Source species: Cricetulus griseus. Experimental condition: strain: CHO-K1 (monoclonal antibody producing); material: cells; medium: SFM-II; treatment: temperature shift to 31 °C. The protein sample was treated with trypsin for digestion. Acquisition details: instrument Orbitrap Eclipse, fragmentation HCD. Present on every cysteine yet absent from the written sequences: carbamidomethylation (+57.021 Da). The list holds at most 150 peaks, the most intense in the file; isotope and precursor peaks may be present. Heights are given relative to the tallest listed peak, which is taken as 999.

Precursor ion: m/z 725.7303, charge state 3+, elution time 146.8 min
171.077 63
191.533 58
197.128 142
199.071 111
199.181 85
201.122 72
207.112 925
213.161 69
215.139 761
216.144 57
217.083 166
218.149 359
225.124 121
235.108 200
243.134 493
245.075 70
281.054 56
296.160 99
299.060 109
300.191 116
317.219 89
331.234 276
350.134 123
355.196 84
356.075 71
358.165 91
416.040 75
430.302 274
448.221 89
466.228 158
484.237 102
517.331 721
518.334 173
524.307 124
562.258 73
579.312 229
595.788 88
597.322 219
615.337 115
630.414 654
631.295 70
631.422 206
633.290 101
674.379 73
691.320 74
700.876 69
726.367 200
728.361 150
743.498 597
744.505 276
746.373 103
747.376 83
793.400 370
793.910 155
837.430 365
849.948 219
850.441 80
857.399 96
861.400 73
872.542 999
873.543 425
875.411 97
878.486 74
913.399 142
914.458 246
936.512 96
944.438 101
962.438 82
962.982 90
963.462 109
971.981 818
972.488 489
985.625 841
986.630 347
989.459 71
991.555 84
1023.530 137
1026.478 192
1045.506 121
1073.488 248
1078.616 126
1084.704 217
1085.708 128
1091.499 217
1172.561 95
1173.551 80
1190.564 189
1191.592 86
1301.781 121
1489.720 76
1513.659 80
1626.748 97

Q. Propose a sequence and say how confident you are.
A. EIASTLMESEVLEILSVLAK
ID confidence: 99%

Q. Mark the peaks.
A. 199.071 [ES-H2O internal], 201.122 [y2-NH3], 213.161 [VL internal], 215.139 [a2], 216.144 [a2 13C], 217.083 [ES internal], 218.149 [y2], 225.124 [b2-H2O], 243.134 [b2], 296.160 [b3-H2O], 300.191 [LSV internal], 331.234 [y3], 430.302 [y4], 484.237 [b5-H2O], 517.331 [y5], 518.334 [y5 13C], 597.322 [b6-H2O], 615.337 [b6], 630.414 [y6], 631.422 [y6 13C], 728.361 [b7-H2O], 743.498 [y7], 744.505 [y7 13C], 746.373 [b7], 747.376 [b7 13C], 857.399 [b8-H2O], 872.542 [y8], 873.543 [y8 13C], 875.411 [b8], 944.438 [b9-H2O], 962.438 [b9], 985.625 [y9], 986.630 [y9 13C], 1073.488 [b10-H2O], 1084.704 [y10], 1085.708 [y10 13C], 1091.499 [b10], 1172.561 [b11-H2O], 1190.564 [b11]

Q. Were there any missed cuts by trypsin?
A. No site was missed.